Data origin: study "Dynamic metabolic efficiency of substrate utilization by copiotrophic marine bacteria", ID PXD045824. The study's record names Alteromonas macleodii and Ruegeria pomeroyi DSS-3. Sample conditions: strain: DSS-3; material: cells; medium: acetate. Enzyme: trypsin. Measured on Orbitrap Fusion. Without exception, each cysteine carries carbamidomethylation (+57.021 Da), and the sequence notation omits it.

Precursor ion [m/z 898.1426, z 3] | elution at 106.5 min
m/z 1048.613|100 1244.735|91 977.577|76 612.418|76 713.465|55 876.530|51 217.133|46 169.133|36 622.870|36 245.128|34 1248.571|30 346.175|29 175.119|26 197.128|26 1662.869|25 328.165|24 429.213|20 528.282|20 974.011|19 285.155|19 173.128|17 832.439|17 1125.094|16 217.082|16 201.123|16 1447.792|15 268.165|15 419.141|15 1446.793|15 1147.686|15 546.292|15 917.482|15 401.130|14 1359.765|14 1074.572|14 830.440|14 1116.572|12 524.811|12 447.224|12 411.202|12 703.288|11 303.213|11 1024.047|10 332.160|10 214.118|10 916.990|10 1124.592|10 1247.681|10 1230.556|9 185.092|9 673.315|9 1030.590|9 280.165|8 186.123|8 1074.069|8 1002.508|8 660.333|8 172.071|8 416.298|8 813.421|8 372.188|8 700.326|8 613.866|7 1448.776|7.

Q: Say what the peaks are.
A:
175.119  y1
303.213  y2
416.298  y3
612.418  y5
713.465  y6
876.530  y7
977.577  y8
1048.613  y9
524.811  y9²⁺
1147.686  y10
1244.735  y11
622.870  y11²⁺
1359.765  y12
1446.793  y13
1662.869  y15
916.990  y17²⁺
974.011  y18²⁺
1074.069  y20²⁺
1124.592  y21²⁺
201.123  b2
546.292  b5
613.866  y11-H2O²⁺
280.165  b3-H2O
528.282  b5-H2O
173.128  a2
169.133  PV-CO internal
172.071  NG internal
185.092  SP internal
186.123  VN-CO internal
197.128  PV internal
214.118  VN internal
217.082  SE internal
217.133  PF-CO internal
245.128  PF internal
268.165  PVA internal
285.155  NGI internal
328.165  PFT-H2O internal
332.160  SPF internal
346.175  PFT internal
372.188  TVNG internal
419.141  SESD internal
447.224  PFTT internal
660.333  PFTTVN internal
1074.572  y20²⁺ iso1
1125.094  y21²⁺ iso1
1447.792  y13 iso1

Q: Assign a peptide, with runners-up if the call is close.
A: LSPFTTVNGISESDPVATYTPVIKR
Confidence: almost certain, 99%
Close rivals: none in contention

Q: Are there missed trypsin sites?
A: 1 skipped, after K24.

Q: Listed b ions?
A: b2 and b5.

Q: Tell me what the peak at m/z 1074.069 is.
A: The peak at m/z 1074.069 comes from y20²⁺, that is, the last 20 residues (TVNGISESDPVATYTPVIKR), charge 2+.

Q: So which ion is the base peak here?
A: The peak at m/z 1048.613 comes from y9, that is, the last 9 residues (ATYTPVIKR), charge 1+.